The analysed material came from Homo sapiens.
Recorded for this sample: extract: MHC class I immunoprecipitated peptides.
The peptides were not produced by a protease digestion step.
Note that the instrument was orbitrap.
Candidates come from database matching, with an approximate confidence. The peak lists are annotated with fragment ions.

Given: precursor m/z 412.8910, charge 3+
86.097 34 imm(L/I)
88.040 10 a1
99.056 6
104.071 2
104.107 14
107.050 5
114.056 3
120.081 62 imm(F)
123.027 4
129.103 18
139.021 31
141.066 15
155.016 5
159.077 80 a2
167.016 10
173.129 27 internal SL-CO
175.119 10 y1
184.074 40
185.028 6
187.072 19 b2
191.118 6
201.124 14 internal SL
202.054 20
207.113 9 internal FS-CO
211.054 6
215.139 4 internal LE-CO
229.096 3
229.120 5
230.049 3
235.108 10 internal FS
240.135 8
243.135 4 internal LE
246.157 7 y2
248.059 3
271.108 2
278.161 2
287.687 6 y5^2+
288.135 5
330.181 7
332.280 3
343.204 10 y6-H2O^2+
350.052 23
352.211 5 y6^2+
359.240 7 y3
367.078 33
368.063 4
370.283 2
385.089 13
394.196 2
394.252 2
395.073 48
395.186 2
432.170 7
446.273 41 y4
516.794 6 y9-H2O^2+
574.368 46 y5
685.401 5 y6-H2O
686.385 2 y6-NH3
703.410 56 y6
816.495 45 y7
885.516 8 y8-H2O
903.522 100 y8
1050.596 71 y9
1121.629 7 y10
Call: DAFSLEKSLAR (confidence 0.99)
Mods: none
Explained intensity: 66%
Cleavages seen: 10 of 10
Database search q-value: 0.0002
Taxon: Homo sapiens
Precursor neutral mass: 1235.651 Da